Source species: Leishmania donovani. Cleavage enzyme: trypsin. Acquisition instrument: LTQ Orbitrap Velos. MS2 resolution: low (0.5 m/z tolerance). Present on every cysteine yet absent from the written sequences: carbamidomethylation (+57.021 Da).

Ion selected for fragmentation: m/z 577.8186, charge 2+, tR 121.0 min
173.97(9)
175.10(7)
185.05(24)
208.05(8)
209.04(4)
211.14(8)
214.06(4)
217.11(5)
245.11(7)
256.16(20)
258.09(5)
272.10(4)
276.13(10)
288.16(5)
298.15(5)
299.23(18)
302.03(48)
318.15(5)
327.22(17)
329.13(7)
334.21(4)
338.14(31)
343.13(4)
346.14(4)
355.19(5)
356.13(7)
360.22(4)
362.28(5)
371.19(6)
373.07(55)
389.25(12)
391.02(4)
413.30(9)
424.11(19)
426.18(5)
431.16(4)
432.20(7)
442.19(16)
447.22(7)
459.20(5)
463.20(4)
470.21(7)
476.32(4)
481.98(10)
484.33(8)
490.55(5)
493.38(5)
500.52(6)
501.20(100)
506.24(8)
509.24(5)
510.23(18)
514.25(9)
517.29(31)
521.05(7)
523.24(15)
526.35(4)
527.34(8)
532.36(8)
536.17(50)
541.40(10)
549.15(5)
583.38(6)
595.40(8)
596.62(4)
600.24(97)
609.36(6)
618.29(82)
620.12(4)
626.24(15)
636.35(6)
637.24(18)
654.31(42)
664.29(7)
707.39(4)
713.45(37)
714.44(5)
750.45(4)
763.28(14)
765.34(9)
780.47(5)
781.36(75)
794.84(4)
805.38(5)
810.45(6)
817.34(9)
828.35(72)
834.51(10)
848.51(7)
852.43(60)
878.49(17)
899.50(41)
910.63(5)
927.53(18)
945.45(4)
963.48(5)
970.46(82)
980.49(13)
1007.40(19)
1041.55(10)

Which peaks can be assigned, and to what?
  175.10 y1
  338.14 y2
  501.20 y3
  600.24 y4
  713.45 y5
  828.35 y6
  899.50 y7
  970.46 y8
  1041.55 y9
  185.05 b2
  256.16 b3
  327.22 b4
  442.19 b5
  654.31 b7
  817.34 b8
  980.49 b9
  810.45 y6-H2O
  424.11 b5-H2O
  636.35 b7-H2O
  299.23 a4
  714.44 y5 isotope

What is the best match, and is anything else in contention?
- LAAADLVYYR | 99%

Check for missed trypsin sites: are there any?
No missed cleavages.

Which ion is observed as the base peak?
The identity of the m/z 501.20 peak is y3: the last 3 residues (YYR), charge 1+.

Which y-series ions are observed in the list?
y1, y2, y3, y4, y5, y6, y7, y8 and y9.